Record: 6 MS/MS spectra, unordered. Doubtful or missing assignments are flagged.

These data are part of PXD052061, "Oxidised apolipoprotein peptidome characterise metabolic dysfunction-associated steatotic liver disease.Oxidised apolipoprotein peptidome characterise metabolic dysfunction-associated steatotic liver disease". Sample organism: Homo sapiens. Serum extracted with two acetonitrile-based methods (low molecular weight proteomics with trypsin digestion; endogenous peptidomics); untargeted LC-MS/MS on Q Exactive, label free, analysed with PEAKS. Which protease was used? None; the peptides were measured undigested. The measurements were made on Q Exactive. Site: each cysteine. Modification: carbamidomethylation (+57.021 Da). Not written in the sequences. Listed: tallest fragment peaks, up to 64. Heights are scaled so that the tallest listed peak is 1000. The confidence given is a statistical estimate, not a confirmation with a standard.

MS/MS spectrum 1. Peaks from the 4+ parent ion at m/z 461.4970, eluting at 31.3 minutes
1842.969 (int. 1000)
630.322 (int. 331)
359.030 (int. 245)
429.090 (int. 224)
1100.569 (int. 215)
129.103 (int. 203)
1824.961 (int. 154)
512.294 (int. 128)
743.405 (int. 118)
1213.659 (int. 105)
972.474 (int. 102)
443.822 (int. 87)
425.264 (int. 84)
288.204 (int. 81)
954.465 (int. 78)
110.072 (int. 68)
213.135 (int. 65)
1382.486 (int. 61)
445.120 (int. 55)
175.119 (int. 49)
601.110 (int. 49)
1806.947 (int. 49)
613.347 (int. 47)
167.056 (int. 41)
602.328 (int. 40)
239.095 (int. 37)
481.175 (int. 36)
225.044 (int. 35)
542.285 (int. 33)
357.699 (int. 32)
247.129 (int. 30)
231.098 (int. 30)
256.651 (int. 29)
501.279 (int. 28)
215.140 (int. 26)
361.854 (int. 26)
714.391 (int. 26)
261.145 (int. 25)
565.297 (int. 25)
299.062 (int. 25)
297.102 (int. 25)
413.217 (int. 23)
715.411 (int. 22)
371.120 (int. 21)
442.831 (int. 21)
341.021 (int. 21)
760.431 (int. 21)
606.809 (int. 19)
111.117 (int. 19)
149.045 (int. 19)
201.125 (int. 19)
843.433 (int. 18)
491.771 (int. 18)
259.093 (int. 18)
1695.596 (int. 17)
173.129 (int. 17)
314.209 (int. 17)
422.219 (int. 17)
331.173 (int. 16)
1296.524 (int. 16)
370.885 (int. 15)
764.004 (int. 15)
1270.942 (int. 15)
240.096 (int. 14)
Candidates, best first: {"LSLELASGSGQGLSPDRR": "good"}
Cleavages seen: 6 of 17
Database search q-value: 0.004
Peak assignments:
a2+ 173.129
y1+ 175.119
b2+ 201.125
b3+ 314.209
y11++ 565.297
y5+ 630.322
b7+ 714.391
y6+ 743.405
b12+ 1100.569
b13+ 1213.659
p+ 1842.969

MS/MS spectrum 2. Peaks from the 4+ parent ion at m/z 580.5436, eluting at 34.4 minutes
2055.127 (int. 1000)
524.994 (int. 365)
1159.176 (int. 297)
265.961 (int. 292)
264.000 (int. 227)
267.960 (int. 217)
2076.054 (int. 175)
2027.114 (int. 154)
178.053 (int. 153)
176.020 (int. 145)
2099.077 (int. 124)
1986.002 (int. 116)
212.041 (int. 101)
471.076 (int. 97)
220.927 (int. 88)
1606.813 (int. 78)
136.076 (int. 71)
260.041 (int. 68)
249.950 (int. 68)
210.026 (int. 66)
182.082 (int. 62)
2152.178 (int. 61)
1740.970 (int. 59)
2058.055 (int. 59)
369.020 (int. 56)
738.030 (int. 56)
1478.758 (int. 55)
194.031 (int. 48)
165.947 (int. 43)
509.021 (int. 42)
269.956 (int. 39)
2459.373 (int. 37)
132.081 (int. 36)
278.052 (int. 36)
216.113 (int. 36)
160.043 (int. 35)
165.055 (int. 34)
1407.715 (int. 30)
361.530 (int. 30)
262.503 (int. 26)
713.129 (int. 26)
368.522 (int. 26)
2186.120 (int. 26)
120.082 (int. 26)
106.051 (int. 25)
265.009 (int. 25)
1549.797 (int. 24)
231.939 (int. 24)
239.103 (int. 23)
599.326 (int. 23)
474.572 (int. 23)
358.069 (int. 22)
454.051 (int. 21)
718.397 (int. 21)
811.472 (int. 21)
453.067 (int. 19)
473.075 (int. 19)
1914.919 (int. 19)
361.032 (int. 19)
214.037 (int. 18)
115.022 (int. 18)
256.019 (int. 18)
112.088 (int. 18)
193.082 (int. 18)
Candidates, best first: {"GWNRQAGAAGSRMNFRPGVLSS": "good"}
Cleavages seen: 8 of 21
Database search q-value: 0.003
Peak assignments:
y1+ 106.051
immonium R-NH3 112.088
immonium F 120.082
y2+ 193.082
a2+ 216.113
y13+ 1407.715
y14+ 1478.758
y15+ 1549.797
y16+ 1606.813
b18+ 1914.919
y20-H2O+ 2058.055
y20+ 2076.054

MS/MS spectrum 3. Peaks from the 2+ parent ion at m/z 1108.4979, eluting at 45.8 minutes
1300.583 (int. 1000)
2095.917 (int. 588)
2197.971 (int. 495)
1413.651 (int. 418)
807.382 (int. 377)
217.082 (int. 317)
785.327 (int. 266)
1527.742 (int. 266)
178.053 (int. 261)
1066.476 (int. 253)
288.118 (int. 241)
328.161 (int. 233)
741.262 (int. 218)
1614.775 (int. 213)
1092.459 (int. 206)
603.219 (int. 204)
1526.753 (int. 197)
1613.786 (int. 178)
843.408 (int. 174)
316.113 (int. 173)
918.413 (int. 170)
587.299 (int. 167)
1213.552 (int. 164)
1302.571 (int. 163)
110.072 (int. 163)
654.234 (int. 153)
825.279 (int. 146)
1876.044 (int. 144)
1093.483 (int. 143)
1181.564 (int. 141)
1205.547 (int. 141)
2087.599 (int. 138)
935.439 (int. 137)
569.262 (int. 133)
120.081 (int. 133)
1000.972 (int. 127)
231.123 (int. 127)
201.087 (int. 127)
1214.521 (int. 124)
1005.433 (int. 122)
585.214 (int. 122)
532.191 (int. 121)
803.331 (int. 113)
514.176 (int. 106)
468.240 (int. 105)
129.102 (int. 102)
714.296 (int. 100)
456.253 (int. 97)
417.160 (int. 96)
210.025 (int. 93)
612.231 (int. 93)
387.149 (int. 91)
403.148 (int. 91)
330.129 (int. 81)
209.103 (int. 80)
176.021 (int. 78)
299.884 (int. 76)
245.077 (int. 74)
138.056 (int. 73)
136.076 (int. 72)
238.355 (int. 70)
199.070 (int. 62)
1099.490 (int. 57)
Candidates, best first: {"SEAEDASLLSFMQGYMKHAT": "good"}
Cleavages seen: 15 of 19
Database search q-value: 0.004
Peak assignments:
immonium H 110.072
immonium F 120.081
immonium Y 136.076
b2-H2O+ 199.070
internal EA 201.087
internal HA 209.103
b2+ 217.082
internal ED 245.077
b3+ 288.118
internal AED 316.113
y3+ 328.161
internal EAE 330.129
internal AEDA 387.149
internal EDAS 403.148
b4+ 417.160
y4+ 456.253
internal MKHA 468.240
b5-H2O+ 514.176
b5+ 532.191
b6-H2O+ 585.214
y5+ 587.299
b6+ 603.219
b8-H2O+ 785.327
b8+ 803.331
y7+ 807.382
y8-NH3+ 918.413
y8+ 935.439
y9+ 1066.476
p-H2O++ 1099.490
y10+ 1213.552
y11+ 1300.583
y12+ 1413.651
y13+ 1526.753
y14+ 1613.786

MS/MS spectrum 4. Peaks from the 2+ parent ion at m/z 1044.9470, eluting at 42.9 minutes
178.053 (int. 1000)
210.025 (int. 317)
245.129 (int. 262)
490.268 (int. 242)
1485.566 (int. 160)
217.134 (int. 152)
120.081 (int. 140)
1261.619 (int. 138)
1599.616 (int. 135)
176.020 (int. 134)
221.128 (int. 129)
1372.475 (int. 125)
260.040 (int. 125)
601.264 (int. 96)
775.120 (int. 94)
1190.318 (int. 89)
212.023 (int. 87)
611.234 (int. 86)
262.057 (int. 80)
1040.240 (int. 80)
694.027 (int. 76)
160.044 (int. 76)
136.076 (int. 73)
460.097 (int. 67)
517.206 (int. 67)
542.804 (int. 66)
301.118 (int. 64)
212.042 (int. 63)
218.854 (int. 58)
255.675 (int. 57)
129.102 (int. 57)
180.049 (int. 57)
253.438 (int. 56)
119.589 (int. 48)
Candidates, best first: {"YESHESMESYELNPFIN": "good"}
Cleavages seen: 4 of 16
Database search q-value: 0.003
Peak assignments:
immonium F 120.081
immonium Y 136.076
y4+ 490.268
b4+ 517.206
b11+ 1372.475
b12+ 1485.566
b13+ 1599.616

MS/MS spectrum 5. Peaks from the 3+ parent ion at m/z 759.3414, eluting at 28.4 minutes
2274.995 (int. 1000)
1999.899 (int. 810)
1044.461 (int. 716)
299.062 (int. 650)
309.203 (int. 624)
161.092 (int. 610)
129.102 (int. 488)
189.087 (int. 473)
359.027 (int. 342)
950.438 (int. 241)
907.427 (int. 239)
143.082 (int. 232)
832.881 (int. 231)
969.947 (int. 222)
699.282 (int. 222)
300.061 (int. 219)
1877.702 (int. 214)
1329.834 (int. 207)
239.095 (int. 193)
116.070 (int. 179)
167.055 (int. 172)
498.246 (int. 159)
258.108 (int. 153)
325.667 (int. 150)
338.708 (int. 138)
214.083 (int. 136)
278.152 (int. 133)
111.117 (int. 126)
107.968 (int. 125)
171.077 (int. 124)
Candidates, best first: {"TSTSRSRQLSLCDDYEEQT": "tentative", "TSSTSYNRGDSTFESKSYKM": "speculative"}
Another sequence also explains some of the peaks.
Peak assignments under the best match:
a2+ 161.092
b2-H2O+ 171.077
b2+ 189.087
b16++ 950.438
y17++ 1044.461

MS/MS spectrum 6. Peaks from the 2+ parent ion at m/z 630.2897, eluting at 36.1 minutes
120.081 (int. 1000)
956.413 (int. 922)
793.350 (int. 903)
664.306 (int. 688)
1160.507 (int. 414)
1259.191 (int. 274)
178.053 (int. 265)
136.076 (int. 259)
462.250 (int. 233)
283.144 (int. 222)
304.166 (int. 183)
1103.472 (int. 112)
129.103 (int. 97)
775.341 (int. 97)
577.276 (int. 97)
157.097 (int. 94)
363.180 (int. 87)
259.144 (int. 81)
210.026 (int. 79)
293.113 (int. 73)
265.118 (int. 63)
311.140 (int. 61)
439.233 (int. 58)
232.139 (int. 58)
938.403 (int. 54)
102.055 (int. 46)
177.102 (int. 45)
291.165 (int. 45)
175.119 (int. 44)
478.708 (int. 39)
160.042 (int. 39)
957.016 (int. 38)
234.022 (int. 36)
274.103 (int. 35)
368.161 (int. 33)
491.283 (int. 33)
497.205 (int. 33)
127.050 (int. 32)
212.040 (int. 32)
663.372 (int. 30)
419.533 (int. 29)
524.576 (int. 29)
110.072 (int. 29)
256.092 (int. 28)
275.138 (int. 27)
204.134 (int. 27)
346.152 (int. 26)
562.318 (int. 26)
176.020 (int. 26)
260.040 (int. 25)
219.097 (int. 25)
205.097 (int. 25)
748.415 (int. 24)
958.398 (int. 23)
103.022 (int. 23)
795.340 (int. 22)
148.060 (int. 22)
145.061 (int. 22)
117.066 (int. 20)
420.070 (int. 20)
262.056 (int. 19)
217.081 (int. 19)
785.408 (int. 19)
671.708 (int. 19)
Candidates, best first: {"VGFYESDVMGR": "firm"}
Cleavages seen: 10 of 10
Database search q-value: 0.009
Peak assignments:
immonium E 102.055
immonium F 120.081
a2+ 129.103
immonium Y 136.076
b2+ 157.097
y1+ 175.119
internal GF-CO 177.102
internal GF 205.097
internal ES 217.081
y2+ 232.139
internal YE-CO 265.118
internal FY-CO 283.144
internal YE 293.113
b3+ 304.166
internal FY 311.140
y3-NH3+ 346.152
y3+ 363.180
internal GFY 368.161
y4+ 462.250
y8++ 478.708
internal GFYE 497.205
y5+ 577.276
y6+ 664.306
y7-H2O+ 775.341
y7+ 793.350
y8-H2O+ 938.403
y8+ 956.413
y9+ 1103.472
y10+ 1160.507